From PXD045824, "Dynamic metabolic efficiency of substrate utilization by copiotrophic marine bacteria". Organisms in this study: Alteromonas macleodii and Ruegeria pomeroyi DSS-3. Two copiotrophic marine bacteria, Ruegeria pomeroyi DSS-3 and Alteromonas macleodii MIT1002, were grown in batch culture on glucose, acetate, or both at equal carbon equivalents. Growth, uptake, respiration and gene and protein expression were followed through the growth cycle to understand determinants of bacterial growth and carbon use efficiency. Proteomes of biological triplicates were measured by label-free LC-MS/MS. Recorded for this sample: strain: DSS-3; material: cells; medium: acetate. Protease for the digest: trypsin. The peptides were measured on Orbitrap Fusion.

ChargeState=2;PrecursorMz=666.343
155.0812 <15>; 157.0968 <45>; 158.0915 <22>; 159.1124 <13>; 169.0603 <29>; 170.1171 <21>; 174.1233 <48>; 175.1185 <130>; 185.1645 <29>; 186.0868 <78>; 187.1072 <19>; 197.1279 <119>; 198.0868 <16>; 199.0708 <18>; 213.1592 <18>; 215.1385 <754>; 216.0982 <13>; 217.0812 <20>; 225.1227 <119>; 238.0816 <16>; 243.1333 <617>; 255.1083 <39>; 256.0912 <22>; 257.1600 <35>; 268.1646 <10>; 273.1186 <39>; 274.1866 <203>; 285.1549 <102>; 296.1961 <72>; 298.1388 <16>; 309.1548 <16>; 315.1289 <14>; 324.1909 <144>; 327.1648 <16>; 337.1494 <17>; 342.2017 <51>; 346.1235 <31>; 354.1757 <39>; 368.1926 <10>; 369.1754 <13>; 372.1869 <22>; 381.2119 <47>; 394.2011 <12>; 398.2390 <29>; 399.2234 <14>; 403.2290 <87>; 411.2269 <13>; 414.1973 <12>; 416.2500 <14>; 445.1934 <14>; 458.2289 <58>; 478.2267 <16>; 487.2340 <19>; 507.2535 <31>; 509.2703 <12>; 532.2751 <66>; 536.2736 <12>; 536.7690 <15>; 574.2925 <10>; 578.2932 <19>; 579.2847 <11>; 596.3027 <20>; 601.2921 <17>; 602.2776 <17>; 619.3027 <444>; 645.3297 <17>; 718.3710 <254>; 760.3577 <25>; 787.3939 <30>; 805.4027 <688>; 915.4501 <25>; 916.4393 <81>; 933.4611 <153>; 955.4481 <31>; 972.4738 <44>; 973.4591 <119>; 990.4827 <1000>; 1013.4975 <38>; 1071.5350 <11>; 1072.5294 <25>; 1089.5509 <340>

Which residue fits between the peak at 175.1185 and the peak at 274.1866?
It works out to 99.0681, which fits valine (V) (residue mass 99.0684).

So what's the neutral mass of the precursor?
M = (m/z − 1.00728) × 2 = 1330.671 Da.

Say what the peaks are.
175.1185 → y1 +R
274.1866 → y2 +V
403.2290 → y3 +E
532.2751 → y4 +E
619.3027 → y5 +S
718.3710 → y6 +V
805.4027 → y7 +S
933.4611 → y8 +Q
990.4827 → y9 +G
1089.5509 → y10 +V
243.1333 → b2 +EL
342.2017 → b3 +V
399.2234 → b4 +G
158.0915 → y1-NH3
257.1600 → y2-NH3
601.2921 → y5-H2O
602.2776 → y5-NH3
787.3939 → y7-H2O
394.2011 → y7-H2O^2
915.4501 → y8-H2O
916.4393 → y8-NH3
458.2289 → y8-H2O^2
972.4738 → y9-H2O
973.4591 → y9-NH3
487.2340 → y9-NH3^2
1071.5350 → y10-H2O
1072.5294 → y10-NH3
536.2736 → y10-H2O^2
536.7690 → y10-NH3^2
225.1227 → b2-H2O
324.1909 → b3-H2O
381.2119 → b4-H2O
509.2703 → b5-H2O
596.3027 → b6-H2O
215.1385 → a2
157.0968 → internal-VG
185.1645 → internal-LV-CO
186.0868 → internal-GQ
198.0868 → internal-QS-H2O
199.0708 → internal-SE-H2O
213.1592 → internal-LV
216.0982 → internal-QS
217.0812 → internal-SE
255.1083 → internal-GQS-H2O
273.1186 → internal-GQS
285.1549 → internal-VGQ
346.1235 → internal-SEE
372.1869 → internal-VGQS
398.2390 → internal-LVGQ
445.1934 → internal-VSEE

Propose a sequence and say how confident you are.
ELVGQSVSEEVR
Estimated confidence: very strong, 99%
Probably co-isolated: VSMPGVDAAEAQR, 2+, precursor 665.82. Ions: b2 187.1072, y5 574.2925, y6 645.3297, y7 760.3577, y10 1013.4975